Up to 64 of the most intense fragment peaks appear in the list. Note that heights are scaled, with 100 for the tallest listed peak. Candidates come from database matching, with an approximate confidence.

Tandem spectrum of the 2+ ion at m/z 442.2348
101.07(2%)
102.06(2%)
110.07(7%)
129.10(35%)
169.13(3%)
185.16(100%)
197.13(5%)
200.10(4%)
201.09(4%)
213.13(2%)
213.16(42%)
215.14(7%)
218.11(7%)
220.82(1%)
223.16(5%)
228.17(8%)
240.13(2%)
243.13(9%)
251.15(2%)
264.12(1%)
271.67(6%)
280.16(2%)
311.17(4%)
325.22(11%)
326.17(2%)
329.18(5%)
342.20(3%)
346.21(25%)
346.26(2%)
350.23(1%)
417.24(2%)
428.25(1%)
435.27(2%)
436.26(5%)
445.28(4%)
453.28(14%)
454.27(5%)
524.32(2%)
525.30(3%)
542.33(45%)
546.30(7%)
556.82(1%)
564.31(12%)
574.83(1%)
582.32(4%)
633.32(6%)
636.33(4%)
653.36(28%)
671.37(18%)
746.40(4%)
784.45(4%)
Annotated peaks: 417.24 is y3 +ELR, 633.32 is y5 +TD, 746.40 is y6 +L, 251.15 is b2 +HL, 223.16 is a2, 102.06 is Imm-E, 110.07 is Imm-H
Sequence: HLTDELR
Est. probability: 0.85
Modifications: none
Formula: C37H62N12O13
Calculated monoisotopic mass: 882.4559 Da
Error: -1.0 ppm
Intensity explained: 6%
Cleavages seen: 3 of 6
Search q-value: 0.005
Protein: LacI family transcriptional regulator (CPZ25_001705, A0A4V1GLK2)
Measured neutral mass: 882.455 Da

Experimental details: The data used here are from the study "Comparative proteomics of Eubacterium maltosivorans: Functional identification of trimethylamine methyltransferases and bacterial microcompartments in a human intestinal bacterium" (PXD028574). Biological source: Eubacterium maltosivorans. Peptides were generated by digestion with trypsin. Acquisition: HCD on Orbitrap Exploris 480.